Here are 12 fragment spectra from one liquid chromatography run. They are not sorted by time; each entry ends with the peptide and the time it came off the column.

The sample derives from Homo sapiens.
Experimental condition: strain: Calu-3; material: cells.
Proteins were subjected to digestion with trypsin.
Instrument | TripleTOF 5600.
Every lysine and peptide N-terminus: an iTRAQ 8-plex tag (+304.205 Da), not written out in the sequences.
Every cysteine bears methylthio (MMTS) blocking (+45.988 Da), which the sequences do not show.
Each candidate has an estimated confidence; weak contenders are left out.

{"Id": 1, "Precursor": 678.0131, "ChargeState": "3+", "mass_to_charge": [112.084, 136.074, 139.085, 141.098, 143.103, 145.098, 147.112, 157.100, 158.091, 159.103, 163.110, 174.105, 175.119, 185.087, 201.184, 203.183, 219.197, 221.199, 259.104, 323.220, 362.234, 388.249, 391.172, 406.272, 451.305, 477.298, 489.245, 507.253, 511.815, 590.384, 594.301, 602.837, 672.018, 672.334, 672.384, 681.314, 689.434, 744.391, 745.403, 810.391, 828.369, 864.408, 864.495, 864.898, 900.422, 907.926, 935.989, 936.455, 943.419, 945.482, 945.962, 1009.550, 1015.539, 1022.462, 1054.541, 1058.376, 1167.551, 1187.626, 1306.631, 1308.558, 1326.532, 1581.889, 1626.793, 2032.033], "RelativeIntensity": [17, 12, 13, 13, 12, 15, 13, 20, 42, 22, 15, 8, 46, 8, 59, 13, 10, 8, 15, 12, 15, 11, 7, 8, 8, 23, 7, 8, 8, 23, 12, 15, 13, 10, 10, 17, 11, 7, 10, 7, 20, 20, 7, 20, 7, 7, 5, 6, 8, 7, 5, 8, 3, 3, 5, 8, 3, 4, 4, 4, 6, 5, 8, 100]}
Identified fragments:
mz,ion
175.12,y1 +R
507.25,y5
681.31,y7 +SS
828.37,y8 +F
943.42,y9 +D
1626.79,y15
477.30,b2 +TA
590.38,b3 +L
602.84,b8^2
158.09,y1-NH3
489.25,y5-H2O
1326.53,y12-NH3
1187.63,b8-NH3
672.02,prec-H2O^3
672.33,prec-NH3^3
2032.03,prec
Possible sequences: {"TALVERDDFSSGTSSR": "99%"}
Eluted at 35.2 min

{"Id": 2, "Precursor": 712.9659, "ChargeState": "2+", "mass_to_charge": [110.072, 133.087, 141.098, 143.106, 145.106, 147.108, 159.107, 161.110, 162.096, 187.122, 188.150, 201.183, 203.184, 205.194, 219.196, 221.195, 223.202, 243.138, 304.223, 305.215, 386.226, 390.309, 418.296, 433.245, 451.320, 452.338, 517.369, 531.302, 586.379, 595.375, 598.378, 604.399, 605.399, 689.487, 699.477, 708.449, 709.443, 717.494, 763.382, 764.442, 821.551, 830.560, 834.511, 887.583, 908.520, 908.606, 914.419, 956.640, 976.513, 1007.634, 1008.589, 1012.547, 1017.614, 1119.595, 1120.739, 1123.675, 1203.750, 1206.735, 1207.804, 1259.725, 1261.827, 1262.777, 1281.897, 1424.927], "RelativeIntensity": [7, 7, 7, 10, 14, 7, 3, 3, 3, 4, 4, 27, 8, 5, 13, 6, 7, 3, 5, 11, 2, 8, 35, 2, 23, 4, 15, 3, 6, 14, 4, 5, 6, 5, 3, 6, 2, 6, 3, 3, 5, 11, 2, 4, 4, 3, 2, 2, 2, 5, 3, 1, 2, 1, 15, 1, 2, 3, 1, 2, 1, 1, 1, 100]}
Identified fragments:
mz,ion
451.32,y1 +K
595.38,y3 +GS
708.45,y4 +I
821.55,y5 +L
1007.63,y7 +VS
418.30,b1 +L
517.37,b2 +V
604.40,b3 +S
717.49,b4 +L
830.56,b5 +I
887.58,b6 +G
586.38,b3-H2O
699.48,b4-H2O
390.31,a1
689.49,a4
1424.93,prec
305.22,whole tag
Possible sequences: {"LVSLIGSK": "99%"}
Eluted at 49.7 min

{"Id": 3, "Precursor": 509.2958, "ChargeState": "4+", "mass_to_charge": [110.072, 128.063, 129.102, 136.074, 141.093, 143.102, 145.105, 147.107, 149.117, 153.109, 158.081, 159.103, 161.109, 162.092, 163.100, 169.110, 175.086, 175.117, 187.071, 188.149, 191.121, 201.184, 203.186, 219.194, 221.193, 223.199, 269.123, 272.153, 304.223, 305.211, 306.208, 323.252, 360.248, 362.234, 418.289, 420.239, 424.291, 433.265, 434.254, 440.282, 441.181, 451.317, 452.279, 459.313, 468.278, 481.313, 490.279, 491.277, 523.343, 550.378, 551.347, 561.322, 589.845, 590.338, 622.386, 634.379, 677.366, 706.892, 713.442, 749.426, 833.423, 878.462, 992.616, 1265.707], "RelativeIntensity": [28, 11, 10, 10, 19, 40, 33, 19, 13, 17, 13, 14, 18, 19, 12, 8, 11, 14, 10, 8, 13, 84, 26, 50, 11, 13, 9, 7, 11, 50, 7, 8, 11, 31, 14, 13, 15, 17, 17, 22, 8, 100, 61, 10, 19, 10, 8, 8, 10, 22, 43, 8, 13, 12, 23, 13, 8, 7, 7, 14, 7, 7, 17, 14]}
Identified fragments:
mz,ion
451.32,y1 +K
992.62,y6
589.85,y8^2 +GE
1265.71,y9 +S
706.89,y10^2 +F
452.28,b1 +F
551.35,b2 +V
622.39,b3 +A
424.29,a1
305.21,whole tag
Possible sequences: {"FVAFSGEGQSLRK": "99%"}
Eluted at 42.0 min

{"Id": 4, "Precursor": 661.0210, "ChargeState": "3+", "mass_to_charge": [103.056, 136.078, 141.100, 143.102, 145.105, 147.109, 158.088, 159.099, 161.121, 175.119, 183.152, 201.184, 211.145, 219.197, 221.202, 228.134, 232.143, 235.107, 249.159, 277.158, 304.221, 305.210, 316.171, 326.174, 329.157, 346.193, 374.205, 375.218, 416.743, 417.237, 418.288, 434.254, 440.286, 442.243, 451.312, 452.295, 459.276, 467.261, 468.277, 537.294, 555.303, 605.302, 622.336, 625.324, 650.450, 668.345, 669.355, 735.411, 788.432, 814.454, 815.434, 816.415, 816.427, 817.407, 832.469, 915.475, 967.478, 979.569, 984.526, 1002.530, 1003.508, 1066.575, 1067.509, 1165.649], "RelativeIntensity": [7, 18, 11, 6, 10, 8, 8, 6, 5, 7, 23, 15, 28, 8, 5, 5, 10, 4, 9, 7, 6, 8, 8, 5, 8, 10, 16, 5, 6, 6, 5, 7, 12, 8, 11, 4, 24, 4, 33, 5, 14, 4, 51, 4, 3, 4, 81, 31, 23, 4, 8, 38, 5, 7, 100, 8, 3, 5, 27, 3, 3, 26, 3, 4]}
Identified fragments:
mz,ion
175.12,y1 +R
232.14,y2 +G
459.28,y4 +LN
622.34,y5 +Y
735.41,y6 +L
832.47,y7 +P
416.74,y7^2
1066.58,y9 +SF
1165.65,y10 +V
468.28,b1 +Y
555.30,b2 +S
669.36,b3 +N
816.42,b4 +F
915.48,b5 +V
1002.53,b6 +S
329.16,y3-NH3
442.24,y4-NH3
605.30,y5-NH3
815.43,y7-NH3
537.29,b2-H2O
984.53,b6-H2O
440.29,a1
788.43,a4
183.15,internal PL-CO
211.15,internal PL
228.13,internal LN
235.11,internal SF
249.16,internal LY-CO
277.16,internal LY
136.08,imm Y
Possible sequences: {"YSNFVSFPLYLNGR": "99%"}
Eluted at 57.4 min

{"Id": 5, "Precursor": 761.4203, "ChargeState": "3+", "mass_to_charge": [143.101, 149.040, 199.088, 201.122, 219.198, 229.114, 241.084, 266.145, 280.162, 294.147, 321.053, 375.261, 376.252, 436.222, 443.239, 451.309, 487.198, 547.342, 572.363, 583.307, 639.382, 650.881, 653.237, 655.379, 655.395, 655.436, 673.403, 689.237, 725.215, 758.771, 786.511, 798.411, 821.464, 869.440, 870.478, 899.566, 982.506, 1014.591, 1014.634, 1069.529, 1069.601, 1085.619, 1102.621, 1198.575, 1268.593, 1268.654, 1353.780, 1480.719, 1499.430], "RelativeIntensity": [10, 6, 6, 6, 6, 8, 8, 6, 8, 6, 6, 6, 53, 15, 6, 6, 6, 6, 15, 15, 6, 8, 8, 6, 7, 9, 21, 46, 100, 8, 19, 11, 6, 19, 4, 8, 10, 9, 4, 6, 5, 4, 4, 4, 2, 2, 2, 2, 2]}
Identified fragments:
mz,ion
436.22,y3 +FNR
583.31,y4 +F
869.44,y7 +AQS
982.51,y8 +L
1069.53,y9 +S
1268.65,y11 +AQ
376.25,b1 +A
572.36,b3 +PV
786.51,b5 +TL
1014.63,b7 +LD
Possible sequences: {"APVTLLDAQSLAQSFFNR": "99%"}
Eluted at 66.4 min

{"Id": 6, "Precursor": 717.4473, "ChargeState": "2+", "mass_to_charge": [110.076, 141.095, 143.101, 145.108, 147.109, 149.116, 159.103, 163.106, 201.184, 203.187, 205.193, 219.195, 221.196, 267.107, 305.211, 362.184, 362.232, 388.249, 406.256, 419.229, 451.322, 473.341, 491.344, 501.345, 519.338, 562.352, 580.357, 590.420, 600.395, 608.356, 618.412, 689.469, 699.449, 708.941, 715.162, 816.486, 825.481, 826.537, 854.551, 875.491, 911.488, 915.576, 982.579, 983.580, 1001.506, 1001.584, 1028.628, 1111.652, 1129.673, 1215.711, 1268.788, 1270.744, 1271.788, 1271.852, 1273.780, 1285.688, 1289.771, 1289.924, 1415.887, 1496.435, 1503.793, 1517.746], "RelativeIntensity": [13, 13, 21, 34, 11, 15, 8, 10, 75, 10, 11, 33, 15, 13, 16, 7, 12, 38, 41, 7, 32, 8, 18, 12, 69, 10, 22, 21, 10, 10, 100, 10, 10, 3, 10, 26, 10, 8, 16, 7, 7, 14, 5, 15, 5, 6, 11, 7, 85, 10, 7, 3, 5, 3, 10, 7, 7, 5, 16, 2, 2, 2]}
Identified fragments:
mz,ion
451.32,y1 +K
580.36,y2 +E
816.49,y4 +VH
1028.63,y6 +LV
406.26,b1 +T
519.34,b2 +L
618.41,b3 +V
854.55,b5 +VH
983.58,b6 +E
562.35,y2-H2O
600.40,b3-H2O
491.34,a2
590.42,a3
826.54,a5
708.94,prec-NH3^2
305.21,whole tag
Possible sequences: {"TLVVHEK": "98%"}
Eluted at 29.3 min

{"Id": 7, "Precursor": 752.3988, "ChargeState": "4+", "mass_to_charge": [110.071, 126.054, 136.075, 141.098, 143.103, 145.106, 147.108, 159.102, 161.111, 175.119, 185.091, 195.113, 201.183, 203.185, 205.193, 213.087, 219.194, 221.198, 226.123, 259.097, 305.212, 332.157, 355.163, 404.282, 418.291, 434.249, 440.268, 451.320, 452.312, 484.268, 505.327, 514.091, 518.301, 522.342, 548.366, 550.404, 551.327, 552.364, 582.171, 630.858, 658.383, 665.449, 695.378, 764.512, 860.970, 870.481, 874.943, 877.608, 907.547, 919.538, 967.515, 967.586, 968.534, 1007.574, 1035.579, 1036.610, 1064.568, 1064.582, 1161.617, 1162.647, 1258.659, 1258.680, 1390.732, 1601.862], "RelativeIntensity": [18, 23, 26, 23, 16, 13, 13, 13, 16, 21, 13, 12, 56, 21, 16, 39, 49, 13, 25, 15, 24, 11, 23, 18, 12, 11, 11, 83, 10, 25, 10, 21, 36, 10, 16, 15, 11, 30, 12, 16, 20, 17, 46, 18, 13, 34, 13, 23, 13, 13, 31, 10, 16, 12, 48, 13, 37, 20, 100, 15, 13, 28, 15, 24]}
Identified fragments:
mz,ion
175.12,y1 +R
658.38,y5
870.48,y7 +PD
967.52,y8 +P
484.27,y8^2
1064.57,y9 +P
1161.62,y10 +P
1258.68,y11 +P
404.28,b1 +V
907.55,b5
1035.58,b6 +Q
518.30,b6^2
630.86,b8^2 +PQ
695.38,b9^2 +E
874.94,b12^2 +PDF
355.16,internal PQE
305.21,whole tag
Possible sequences: {"VREAFQPQEPDFPPPPPDLEQLR": "99%"}
Eluted at 50.7 min

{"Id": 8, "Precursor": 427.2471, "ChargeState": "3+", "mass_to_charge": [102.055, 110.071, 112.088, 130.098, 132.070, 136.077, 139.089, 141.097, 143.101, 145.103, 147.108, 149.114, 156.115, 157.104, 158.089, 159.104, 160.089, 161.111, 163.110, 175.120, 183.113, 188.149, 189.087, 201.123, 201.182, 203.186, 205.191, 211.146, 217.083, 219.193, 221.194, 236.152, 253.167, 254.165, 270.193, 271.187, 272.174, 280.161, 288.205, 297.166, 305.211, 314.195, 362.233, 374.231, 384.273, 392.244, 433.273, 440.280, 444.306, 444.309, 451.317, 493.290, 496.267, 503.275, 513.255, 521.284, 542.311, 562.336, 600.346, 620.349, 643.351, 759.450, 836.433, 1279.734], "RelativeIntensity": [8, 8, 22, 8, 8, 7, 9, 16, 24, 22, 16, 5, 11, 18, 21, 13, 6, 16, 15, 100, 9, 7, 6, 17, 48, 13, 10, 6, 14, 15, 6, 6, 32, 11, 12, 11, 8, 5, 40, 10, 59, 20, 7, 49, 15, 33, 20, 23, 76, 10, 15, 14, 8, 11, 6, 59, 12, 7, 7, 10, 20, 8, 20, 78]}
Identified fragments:
mz,ion
175.12,y1 +R
444.31,y3 +LR
759.45,y6 +VTD
392.24,b1 +S
521.28,b2 +E
836.43,b5 +VTD
314.20,y2-NH3
542.31,y4-NH3
643.35,y5-NH3
503.28,b2-H2O
493.29,a2
1279.73,prec
102.06,imm E
112.09,imm R-NH3
305.21,whole tag
Possible sequences: {"SEVTDLRR": "99%"}
Eluted at 26.5 min

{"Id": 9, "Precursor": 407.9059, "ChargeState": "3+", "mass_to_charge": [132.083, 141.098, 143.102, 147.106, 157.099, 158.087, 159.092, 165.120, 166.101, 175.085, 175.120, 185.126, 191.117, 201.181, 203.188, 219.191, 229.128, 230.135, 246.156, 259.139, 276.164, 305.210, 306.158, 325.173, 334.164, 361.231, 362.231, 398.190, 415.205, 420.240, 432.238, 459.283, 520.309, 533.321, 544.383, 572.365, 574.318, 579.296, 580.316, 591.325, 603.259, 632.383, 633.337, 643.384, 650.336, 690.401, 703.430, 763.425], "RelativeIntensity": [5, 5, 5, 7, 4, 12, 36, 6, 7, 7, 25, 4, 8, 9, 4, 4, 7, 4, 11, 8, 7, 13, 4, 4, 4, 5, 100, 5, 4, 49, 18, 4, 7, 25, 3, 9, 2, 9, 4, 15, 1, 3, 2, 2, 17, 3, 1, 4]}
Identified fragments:
mz,ion
175.12,y1 +R
246.16,y2 +A
432.24,y3 +W
579.30,y4 +F
650.34,y5 +A
763.43,y6 +I
362.23,b1 +G
459.28,b2 +P
572.37,b3 +I
229.13,y2-NH3
415.21,y3-NH3
544.38,a3
185.13,internal IA
159.09,imm W
305.21,whole tag
Possible sequences: {"GPIAFWAR": "99%"}
Eluted at 48.1 min

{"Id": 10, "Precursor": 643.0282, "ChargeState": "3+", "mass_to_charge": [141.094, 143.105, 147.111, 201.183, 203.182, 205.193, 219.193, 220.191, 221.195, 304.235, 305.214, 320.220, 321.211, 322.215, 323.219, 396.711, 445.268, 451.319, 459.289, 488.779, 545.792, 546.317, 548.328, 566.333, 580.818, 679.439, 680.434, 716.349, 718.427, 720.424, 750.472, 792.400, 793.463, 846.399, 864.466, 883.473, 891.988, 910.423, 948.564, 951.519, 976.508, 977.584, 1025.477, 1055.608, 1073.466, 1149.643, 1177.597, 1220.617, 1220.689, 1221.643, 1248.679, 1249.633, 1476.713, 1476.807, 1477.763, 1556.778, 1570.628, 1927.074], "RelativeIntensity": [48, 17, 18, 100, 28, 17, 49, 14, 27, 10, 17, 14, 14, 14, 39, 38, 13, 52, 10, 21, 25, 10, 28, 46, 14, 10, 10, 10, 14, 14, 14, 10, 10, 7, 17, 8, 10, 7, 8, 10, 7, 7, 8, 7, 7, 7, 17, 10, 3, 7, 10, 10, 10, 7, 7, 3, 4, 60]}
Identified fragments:
mz,ion
451.32,y1 +K
679.44,y3 +ID
750.47,y4 +A
792.40,b4
396.71,b4^2
488.78,b6^2 +AL
545.79,b7^2 +N
1177.60,b8 +S
548.33,y2-H2O
1476.81,y11-NH3
1927.07,prec
305.21,whole tag
Possible sequences: {"ERSDALNSAIDK": "98%"}
Eluted at 31.9 min

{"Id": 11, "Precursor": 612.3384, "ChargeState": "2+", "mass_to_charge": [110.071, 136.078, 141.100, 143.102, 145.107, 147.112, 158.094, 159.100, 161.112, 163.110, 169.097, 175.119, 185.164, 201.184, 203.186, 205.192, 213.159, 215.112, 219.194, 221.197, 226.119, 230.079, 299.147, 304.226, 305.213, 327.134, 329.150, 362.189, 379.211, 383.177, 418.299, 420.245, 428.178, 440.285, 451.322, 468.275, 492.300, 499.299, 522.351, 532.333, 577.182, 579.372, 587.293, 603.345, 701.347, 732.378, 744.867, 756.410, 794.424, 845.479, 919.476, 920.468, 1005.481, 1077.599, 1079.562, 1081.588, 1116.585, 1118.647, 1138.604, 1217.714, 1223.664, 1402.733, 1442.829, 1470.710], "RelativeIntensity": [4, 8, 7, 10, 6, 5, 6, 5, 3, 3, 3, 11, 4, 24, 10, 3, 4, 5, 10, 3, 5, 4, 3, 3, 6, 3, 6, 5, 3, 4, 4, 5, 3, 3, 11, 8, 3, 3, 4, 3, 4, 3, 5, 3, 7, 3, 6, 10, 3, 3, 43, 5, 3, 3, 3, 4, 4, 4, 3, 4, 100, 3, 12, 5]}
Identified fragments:
mz,ion
175.12,y1 +R
379.21,y3 +FG
492.30,y4 +L
756.41,y6 +YT
468.28,b1 +Y
732.38,b3 +YT
845.48,b4 +L
158.09,y1-NH3
215.11,y2-NH3
362.19,y3-NH3
440.29,a1
603.35,prec-H2O^2
136.08,imm Y
305.21,whole tag
Possible sequences: {"YYTLFGR": "95%"}
Eluted at 46.9 min

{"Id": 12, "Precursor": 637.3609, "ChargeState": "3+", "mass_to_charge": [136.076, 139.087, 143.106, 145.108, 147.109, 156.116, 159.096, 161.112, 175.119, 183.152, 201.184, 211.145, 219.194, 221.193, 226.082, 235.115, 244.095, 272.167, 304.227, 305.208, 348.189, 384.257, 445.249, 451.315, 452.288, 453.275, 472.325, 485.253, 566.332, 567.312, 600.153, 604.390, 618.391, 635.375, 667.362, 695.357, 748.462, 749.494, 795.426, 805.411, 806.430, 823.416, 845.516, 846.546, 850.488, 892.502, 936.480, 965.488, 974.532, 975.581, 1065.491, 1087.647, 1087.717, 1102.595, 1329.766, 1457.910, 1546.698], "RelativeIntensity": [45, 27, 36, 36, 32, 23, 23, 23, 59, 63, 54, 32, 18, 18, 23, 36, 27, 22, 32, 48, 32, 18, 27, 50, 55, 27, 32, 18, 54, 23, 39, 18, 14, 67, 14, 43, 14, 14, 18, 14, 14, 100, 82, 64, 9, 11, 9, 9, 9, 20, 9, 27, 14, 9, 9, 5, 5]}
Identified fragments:
mz,ion
175.12,y1 +R
472.33,y4 +ALL
635.38,y5 +Y
748.46,y6 +I
845.52,y7 +P
1087.65,y9 +IE
452.29,b1 +F
566.33,b2 +N
695.36,b3 +E
823.42,b4 +Q
384.26,y3-NH3
805.41,b4-H2O
667.36,a3
795.43,a4
348.19,internal IYA
136.08,imm Y
305.21,whole tag
Possible sequences: {"FNEQIEPIYALLR": "99%"}
Eluted at 60.8 min